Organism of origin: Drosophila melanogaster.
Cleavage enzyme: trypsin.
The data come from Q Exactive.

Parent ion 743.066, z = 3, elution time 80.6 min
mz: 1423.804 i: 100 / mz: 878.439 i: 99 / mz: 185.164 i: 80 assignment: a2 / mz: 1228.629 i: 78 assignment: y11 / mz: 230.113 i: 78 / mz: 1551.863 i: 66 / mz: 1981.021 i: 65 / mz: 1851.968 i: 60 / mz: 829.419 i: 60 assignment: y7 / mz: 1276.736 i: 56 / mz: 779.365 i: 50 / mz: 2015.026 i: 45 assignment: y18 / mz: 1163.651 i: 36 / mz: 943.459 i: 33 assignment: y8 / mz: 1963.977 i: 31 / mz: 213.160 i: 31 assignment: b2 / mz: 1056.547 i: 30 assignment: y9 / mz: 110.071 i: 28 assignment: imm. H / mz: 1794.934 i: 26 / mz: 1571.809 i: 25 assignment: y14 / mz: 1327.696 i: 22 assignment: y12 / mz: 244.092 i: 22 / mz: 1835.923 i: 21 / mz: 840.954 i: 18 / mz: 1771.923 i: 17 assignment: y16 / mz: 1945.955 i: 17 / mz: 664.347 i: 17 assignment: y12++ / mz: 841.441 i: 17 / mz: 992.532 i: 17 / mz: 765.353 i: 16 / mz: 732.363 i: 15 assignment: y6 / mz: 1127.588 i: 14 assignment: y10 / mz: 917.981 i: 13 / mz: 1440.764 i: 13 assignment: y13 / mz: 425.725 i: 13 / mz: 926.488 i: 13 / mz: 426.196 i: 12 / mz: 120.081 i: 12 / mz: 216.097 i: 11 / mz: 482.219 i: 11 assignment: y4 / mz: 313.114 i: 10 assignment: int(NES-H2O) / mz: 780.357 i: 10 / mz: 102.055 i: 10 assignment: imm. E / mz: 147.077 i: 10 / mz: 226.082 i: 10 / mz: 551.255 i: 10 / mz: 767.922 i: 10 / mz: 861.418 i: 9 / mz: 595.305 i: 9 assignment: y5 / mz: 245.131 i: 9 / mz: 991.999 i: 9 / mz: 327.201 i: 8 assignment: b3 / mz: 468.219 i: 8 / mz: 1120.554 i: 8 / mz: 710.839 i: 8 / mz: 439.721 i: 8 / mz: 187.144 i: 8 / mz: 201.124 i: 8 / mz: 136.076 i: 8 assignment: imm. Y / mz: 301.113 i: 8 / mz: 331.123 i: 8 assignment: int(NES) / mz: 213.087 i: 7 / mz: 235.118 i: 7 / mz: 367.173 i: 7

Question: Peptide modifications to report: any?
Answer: The answer is no.

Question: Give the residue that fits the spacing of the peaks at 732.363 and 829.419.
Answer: The spacing comes out at 97.056. That corresponds to proline (P), residue mass 97.053.

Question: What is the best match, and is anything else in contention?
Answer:
1) IVNESLMLVTALNPHIGYDK - firm

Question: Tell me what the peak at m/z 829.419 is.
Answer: m/z: 829.419 | Ion: y7 | Description: the last 7 residues (PHIGYDK), charge 1+

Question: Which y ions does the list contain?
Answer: y4, y5, y6, y7, y8, y9, y10, y11, y12, y13, y14, y16 and y18.

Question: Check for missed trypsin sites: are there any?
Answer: None were missed.

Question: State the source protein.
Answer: fumarate hydratase (Fum3, Q9VTI5), residues 409 to 428.